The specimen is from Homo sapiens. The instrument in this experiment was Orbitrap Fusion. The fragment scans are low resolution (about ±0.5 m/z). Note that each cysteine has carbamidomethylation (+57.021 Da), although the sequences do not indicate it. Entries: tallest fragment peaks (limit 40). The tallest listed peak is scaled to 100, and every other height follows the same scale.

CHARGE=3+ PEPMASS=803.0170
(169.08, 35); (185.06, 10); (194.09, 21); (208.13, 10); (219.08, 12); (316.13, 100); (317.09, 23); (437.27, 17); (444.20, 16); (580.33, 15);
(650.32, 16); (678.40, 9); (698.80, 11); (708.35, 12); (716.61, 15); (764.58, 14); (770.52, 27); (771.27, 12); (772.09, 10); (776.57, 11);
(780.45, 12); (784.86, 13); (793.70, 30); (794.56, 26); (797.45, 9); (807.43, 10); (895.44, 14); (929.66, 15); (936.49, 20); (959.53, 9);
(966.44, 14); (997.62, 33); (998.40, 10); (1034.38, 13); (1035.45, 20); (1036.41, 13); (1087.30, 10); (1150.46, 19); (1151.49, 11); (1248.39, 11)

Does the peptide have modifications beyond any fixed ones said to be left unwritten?
Yes, the peptide is modified: a heavy SILAC label on K1, phosphorylation on S7, a heavy SILAC label on K14 and a heavy SILAC label on K21.

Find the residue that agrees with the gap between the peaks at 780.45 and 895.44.
Between the peaks lies a gap of 114.99, matching aspartate (D), for which the residue mass is 115.03.

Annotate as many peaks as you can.
219.08 -> y2 +AE, 316.13 -> y3 +P, 780.45 -> y8, 895.44 -> y9 +D, 966.44 -> y10 +A, 580.33 -> y12^2 +GK(+8), 194.09 -> b2 +K(+8)G, 437.27 -> b5 +AGD, 1034.38 -> b10, 1248.39 -> b12 +VD, 1035.45 -> b11-H3PO4, 1150.46 -> b12-H3PO4, 929.66 -> b20-H3PO4^2, 997.62 -> b21-H3PO4^2, 678.40 -> y14-H2O^2 or b8-H3PO4, 807.43 -> y16-H2O^2 or b9-H3PO4, 770.52 -> parent-H3PO4^3, 1036.41 -> b11-H3PO4 13C, 1151.49 -> b12-H3PO4 13C

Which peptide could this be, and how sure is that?
K(+8)GAGDGS(ph)DEEVDGK(+8)ADGAEAK(+8)PAE 0.99

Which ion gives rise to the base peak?
For m/z 316.13, the assignment is y3: the last 3 residues (PAE), charge 1+.

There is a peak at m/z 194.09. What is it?
You are looking at b2 at m/z 194.09, which corresponds to the first 2 residues (KG), charge 1+.

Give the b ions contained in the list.
b2, b5, b10 and b12.